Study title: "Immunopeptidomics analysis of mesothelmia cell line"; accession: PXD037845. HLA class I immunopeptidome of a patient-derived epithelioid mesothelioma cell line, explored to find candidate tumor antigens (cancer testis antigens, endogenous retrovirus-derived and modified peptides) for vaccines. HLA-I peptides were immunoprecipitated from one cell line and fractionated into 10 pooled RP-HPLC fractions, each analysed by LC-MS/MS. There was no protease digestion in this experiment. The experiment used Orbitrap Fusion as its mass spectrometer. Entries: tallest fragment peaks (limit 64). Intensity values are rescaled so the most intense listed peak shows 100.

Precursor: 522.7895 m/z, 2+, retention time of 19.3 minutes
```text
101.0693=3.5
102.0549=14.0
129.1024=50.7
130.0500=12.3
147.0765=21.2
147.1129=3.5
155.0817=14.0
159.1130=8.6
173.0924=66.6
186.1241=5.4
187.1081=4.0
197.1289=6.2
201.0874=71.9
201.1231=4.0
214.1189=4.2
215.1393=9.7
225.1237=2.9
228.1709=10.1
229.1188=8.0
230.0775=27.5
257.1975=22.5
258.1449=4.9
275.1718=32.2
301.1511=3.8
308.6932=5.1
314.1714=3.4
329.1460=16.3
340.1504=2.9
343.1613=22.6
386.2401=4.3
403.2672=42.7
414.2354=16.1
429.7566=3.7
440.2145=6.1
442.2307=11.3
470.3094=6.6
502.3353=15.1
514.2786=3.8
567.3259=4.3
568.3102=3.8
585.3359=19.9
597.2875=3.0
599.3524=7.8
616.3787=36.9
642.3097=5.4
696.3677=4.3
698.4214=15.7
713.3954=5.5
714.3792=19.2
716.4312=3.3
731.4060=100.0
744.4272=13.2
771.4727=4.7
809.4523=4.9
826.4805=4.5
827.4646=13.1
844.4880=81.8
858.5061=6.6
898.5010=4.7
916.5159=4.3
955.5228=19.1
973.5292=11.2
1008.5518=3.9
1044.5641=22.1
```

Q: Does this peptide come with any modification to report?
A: The answer is no.

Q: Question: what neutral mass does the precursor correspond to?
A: 1043.564 Da, obtained as 2 × (m/z − 1.00728).

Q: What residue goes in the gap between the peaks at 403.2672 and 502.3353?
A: Gap of 99.0681 observed, consistent with residue mass 99.0684 for valine (V).

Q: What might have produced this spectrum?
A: AEIDNVKKQ - 99%

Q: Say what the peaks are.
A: Imm-E at 102.0549; y1-NH3 at 130.0500; y1 at 147.0765; a2 at 173.0924; NV-CO internal at 186.1241; b2 at 201.0874; ID-CO internal at 201.1231; NV internal at 214.1189; VK internal at 228.1709; ID internal at 229.1188; DN internal at 230.0775; KK internal at 257.1975; y2-NH3 at 258.1449; y2 at 275.1718; y5++ at 308.6932; b3 at 314.1714; DNV internal at 329.1460; IDN internal at 343.1613; y3-NH3 at 386.2401; y3 at 403.2672; y7-NH3++ at 414.2354; IDNV internal at 442.2307; NVKK internal at 470.3094; y4 at 502.3353; precursor-NH3++ at 514.2786; y5-NH3 at 599.3524; y5 at 616.3787; b6 at 642.3097; y6-H2O at 713.3954; y6-NH3 at 714.3792; y6 at 731.4060; y7-H2O at 826.4805; y7-NH3 at 827.4646; y7 at 844.4880; b8 at 898.5010; y8-H2O at 955.5228; y8 at 973.5292; precursor at 1044.5641

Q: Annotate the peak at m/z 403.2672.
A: The peak at m/z 403.2672 is the ion y3, which here means the last 3 residues (KKQ), charge 1+.